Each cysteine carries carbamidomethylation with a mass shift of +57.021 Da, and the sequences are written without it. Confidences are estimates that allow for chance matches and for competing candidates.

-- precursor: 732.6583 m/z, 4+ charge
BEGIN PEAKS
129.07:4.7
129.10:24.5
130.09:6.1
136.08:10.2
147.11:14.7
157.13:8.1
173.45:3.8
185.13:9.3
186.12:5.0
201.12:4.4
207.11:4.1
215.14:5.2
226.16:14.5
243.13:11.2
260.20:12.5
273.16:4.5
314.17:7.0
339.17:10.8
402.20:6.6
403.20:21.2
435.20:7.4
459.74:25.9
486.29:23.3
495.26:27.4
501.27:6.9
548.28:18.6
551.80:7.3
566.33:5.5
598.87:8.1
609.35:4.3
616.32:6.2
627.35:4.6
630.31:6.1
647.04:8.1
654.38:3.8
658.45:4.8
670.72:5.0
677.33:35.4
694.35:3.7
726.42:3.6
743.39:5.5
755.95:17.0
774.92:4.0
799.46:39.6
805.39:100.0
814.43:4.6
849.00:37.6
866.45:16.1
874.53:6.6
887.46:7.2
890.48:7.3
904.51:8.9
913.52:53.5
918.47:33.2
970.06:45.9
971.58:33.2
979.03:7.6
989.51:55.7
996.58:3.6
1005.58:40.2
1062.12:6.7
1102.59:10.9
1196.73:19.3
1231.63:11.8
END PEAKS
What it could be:
1. RYDLEQIAIEVSGKEPKPSELATIIK: 99%
Mods: none; Formula: C131H219N33O42; Calculated mass: 2926.6015 Da; Matched intensity: 94%; Cleavages seen: 16 of 25; From protein: Manganese/zinc/iron chelate uptake transporter (MZT) family, periplasmic-binding protein (SMUL_0188, A0AA86DYA4); Position in protein: 209-234
What each peak is:
| m/z | ion |
|---|---|
| 147.11 | y1+ |
| 260.20 | y2+ |
| 658.45 | y6+ |
| 874.53 | y8+ |
| 971.58 | y9+ |
| 486.29 | y9++ |
| 1196.73 | y11+ |
| 598.87 | y11++ |
| 755.95 | y14++ |
| 799.46 | y15++ |
| 849.00 | y16++ |
| 566.33 | y16+++ |
| 913.52 | y17++ |
| 609.35 | y17+++ |
| 970.06 | y18++ |
| 647.04 | y18+++ |
| 1005.58 | y19++ |
| 670.72 | y19+++ |
| 1062.12 | y20++ |
| 435.20 | b3+ |
| 548.28 | b4+ |
| 677.33 | b5+ |
| 339.17 | b5++ |
| 805.39 | b6+ |
| 403.20 | b6++ |
| 918.47 | b7+ |
| 459.74 | b7++ |
| 989.51 | b8+ |
| 495.26 | b8++ |
| 1102.59 | b9+ |
| 551.80 | b9++ |
| 1231.63 | b10+ |
| 616.32 | b10++ |
| 866.45 | b15++ |
| 979.03 | b17++ |
| 129.10 | y1-H2O+ |
| 130.09 | y1-NH3+ |
| 654.38 | y12-H2O++ |
| 904.51 | y17-H2O++ |
| 996.58 | y19-H2O++ |
| 890.48 | a7+ |
| 157.13 | IA-CO internal |
| 185.13 | IA internal |
| 186.12 | GK internal |
| 215.14 | TI internal |
| 226.16 | PK internal |
| 243.13 | LE internal |
| 273.16 | SGK internal |
| 314.17 | AIE internal |
| 402.20 | SGKE internal |
| 136.08 | Imm-Y |

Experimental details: Species listed for the study: Sulfurospirillum multivorans and Sulfurospirillum cavolei NBRC 109482. Cells lysed by bead mill; crude extract run briefly into SDS gel, band excised, reduced, alkylated, trypsin digested, ZipTip desalted; nano-LC C18 90 min gradient, Orbitrap Fusion DDA with HCD. Sample details: material: cells; extract: crude extract, short SDS gel cleanup. The proteins were cleaved with trypsin. Instrument: Orbitrap Fusion (fragmentation by HCD).